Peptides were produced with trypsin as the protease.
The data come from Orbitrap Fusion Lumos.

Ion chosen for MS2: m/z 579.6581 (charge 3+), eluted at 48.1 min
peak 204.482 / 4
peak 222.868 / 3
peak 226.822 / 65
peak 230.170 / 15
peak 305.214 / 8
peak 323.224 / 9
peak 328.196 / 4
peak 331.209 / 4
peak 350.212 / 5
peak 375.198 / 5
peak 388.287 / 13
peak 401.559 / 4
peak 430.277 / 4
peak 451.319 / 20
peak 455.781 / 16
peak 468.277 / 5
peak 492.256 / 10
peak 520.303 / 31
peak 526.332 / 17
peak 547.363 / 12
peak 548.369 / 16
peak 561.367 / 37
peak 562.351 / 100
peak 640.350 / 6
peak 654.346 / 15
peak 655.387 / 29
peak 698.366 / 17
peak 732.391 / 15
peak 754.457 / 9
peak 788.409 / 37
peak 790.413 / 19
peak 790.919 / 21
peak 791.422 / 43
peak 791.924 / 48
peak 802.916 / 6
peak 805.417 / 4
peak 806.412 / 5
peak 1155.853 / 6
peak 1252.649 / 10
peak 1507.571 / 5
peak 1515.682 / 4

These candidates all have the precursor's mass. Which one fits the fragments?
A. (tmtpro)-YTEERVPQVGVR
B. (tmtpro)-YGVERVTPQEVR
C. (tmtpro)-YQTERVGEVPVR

The answer is A. For the b and y ions, the match counts are 12 for A, 2 for B and 2 for C.

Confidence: high
Ions assigned: intact tag at 305.214, y6 2+ at 328.196, y3 at 331.209, y4 at 430.277, y8 2+ at 455.781, b1 at 468.277, b5 2+ at 492.256, y9 2+ at 520.303, b8 2+ at 654.346, y6 at 655.387, b3 at 698.366, b10 2+ at 732.391, y7 at 754.457, y11-NH3 at 1252.649